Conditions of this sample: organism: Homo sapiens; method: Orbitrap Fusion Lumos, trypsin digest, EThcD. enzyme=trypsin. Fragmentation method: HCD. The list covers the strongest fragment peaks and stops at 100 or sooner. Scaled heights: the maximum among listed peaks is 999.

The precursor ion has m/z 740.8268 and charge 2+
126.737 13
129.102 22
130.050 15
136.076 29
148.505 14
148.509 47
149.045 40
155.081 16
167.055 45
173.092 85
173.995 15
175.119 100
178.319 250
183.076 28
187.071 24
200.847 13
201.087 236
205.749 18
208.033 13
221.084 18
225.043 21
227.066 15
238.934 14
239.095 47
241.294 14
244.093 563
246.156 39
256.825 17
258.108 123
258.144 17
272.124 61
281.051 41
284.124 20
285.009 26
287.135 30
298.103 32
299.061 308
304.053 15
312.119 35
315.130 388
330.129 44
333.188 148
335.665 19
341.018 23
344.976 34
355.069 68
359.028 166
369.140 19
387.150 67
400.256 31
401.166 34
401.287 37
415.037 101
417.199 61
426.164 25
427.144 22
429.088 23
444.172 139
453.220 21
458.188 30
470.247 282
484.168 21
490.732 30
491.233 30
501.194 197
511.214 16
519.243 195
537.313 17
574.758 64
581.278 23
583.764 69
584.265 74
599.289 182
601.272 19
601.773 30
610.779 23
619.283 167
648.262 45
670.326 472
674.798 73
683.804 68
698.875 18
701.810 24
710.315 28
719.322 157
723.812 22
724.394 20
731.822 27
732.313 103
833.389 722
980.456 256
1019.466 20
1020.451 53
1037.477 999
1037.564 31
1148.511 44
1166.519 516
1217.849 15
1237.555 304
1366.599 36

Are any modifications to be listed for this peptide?
Yes. Modification list: carbamylation on the N-terminus.

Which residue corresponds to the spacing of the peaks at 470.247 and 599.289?
The observed gap, 129.042, agrees with the residue mass of glutamate (E), 129.043.

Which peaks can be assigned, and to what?
136.076 (immonium Y), 173.092 (internal-EA-CO), 175.119 (y1), 183.076 (internal-EA-H2O), 187.071 (internal-EG), 201.087 (internal-EA), 244.093 (b2), 246.156 (y2), 258.108 (internal-AEG), 287.135 (a3), 312.119 (internal-EAE-H2O), 315.130 (b3), 330.129 (internal-EAE), 333.188 (y3), 335.665 (y6^2), 387.150 (internal-EAEG), 417.199 (y7^2), 426.164 (b4-H2O), 444.172 (b4), 453.220 (y4-NH3), 470.247 (y4), 490.732 (y8^2), 491.233 (y8^2 M+1), 501.194 (b5), 511.214 (internal-FYAE), 519.243 (y9^2), 574.758 (y10-H2O^2), 581.278 (y5-H2O), 583.764 (y10^2), 584.265 (y10^2 M+1), 599.289 (y5), 619.283 (y11^2), 648.262 (b6), 670.326 (y6), 674.798 (y12-H2O^2), 683.804 (y12^2), 731.822 (precursor-H2O^2), 732.313 (precursor-NH3^2), 833.389 (y7), 980.456 (y8), 1019.466 (y9-H2O), 1020.451 (y9-NH3), 1037.477 (y9), 1148.511 (y10-H2O), 1166.519 (y10), 1237.555 (y11), 1366.599 (y12)

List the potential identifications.
[+43.0058]-AEAEGFYAEHSAR
Estimated confidence: 0.85
Competing matches: none of these (0.15)

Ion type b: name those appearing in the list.
b2, b3, b4, b5 and b6.

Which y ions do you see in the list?
y1, y2, y3, y4, y5, y6, y7, y8, y9, y10, y11 and y12.

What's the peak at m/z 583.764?
The identity of the m/z 583.764 peak is y10^2: the last 10 residues (EGFYAEHSAR), charge 2+.

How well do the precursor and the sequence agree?
Calculation gives m/z 740.8262, hence an error of +0.8 ppm.